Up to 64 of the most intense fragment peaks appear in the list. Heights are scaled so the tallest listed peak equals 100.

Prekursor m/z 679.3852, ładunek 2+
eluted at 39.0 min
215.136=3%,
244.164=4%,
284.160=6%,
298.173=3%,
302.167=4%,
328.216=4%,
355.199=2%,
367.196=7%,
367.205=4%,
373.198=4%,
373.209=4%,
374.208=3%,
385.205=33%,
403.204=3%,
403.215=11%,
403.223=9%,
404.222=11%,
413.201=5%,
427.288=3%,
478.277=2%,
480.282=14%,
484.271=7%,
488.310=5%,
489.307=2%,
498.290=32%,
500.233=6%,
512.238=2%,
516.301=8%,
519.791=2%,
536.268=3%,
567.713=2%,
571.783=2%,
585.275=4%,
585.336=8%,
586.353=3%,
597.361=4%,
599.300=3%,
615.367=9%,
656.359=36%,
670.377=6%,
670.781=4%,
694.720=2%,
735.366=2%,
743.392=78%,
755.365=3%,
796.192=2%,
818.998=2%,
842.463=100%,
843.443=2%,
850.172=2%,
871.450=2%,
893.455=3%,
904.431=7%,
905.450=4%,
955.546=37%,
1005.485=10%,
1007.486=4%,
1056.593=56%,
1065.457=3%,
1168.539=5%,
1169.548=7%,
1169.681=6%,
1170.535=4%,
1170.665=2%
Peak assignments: 244.164 is y2+ +PK, 373.209 is y3+ +E, 656.359 is y6+ +PSV, 743.392 is y7+ +S, 842.463 is y8+ +V, 955.546 is y9+ +I, 478.277 is y9++, 1056.593 is y10+ +T, 1169.681 is y11+ +I, 585.336 is y11++, 302.167 is b3+ +STI, 403.223 is b4+ +T, 516.301 is b5+ +I, 615.367 is b6+ +V, 355.199 is y3-H2O+, 519.791 is y10-H2O++, 284.160 is b3-H2O+, 385.205 is b4-H2O+, 498.290 is b5-H2O+, 597.361 is b6-H2O+, 488.310 is a5+, 670.377 is parent-H2O++, 413.201 is int(PSVE), 427.288 is int(ITIV)
Potential peptides: {"STITIVSPSVEPK": "confident, 99%"}
Molecular formula: C60H104N14O21 | Theoretical neutral mass: 1356.7500 Da | Bonds covered: 8 of 12 | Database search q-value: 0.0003 | Organism: Candidatus Lokiarchaeum | Measured neutral mass: 1356.756 Da | Order taken from the database: S1-T2, P8-V10, P12-K13

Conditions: Taxon: Candidatus Lokiarchaeum ossiferum. Conditions of this sample: material: formaldehyde-crosslinked cell lysate; treatment: anti-Lokiactin antibody pull-down; extract: immunoprecipitation, on-bead digest. Proteins were cut into peptides with trypsin. The peptides were measured on timsTOF HT.